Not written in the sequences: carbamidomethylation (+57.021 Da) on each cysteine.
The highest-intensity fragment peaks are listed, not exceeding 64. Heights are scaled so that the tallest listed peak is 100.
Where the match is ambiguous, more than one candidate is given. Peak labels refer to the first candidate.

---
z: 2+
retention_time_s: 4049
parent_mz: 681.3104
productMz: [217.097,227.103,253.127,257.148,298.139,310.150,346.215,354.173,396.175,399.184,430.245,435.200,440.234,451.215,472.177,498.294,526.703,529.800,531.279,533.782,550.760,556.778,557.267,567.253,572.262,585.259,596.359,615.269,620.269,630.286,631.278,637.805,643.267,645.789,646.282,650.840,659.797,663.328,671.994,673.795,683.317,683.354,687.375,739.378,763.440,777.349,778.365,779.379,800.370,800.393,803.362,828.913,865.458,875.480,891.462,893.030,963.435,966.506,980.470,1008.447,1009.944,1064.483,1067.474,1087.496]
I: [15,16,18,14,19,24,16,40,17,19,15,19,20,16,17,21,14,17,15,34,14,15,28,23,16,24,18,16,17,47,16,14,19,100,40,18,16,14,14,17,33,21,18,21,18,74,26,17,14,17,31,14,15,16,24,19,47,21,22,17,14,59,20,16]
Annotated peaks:
y2+ +PH: 253.127
y3+ +T: 354.173
y5+ +EF: 630.286
y6+ +F: 777.349
y7+ +W: 963.435
y8+ +T: 1064.483
y10++ +PE: 645.789
b3+ +APE: 298.139
b4+ +T: 399.184
b5+ +W: 585.259
b8+ +FEF: 1008.447
b5-H2O+: 567.253
a5+: 557.267
int. TWF: 435.200
Matches: {"APETWFEFTPH": "99%"}
Mods: none
Chemical formula: C66H84N14O18
Calculated mass: 1360.6088 Da
Error: -1.9 ppm
Explained intensity: 36%
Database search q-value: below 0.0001
Organism: Homo sapiens
Neutral mass: 1360.606 Da
Specificity: one end was not made by the enzyme

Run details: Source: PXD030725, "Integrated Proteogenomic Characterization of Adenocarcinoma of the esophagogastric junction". Species: Homo sapiens. Sample conditions: material: esophagogastric junction tissue. Enzyme: trypsin. Spectra were acquired on autoflex.